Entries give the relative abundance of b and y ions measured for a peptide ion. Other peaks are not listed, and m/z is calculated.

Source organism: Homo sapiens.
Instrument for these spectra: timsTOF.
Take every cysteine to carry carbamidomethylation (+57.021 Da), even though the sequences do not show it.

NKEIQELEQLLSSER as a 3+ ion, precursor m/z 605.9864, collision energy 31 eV
372.188/41 b(3);
428.232/43 b(7) 2+;
478.226/41 y(4);
485.272/56 b(4);
492.753/83 b(8) 2+;
591.310/100 y(5);
613.325/37 b(10) 2+;
613.330/31 b(5);
704.394/60 y(6);
742.373/35 b(6);
787.407/66 y(13) 2+;
832.452/23 y(7);
855.457/38 b(7);
961.495/16 y(8);
984.500/23 b(8);
1112.558/5 b(9);
1203.622/15 y(10)

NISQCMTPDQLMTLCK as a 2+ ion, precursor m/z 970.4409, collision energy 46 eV
228.134/54 b(2);
307.143/42 y(2);
420.228/27 y(3);
443.225/12 b(4);
521.275/24 y(4);
603.255/7 b(5);
652.316/43 y(5);
734.296/30 b(6);
765.400/6 y(6);
835.344/28 b(7);
893.458/67 y(7);
1008.485/34 y(8);
1105.538/100 y(9);
1175.482/23 b(10);
1206.586/32 y(10);
1337.626/27 y(11);
1497.657/38 y(12)

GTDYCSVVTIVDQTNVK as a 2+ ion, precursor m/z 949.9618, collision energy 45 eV
437.167/79 b(4);
461.272/75 y(4);
589.330/88 y(5);
684.229/100 b(6);
783.298/28 b(7);
803.426/13 y(7);
882.366/53 b(8);
1017.557/56 y(9);
1096.498/33 b(10);
1215.694/63 y(11)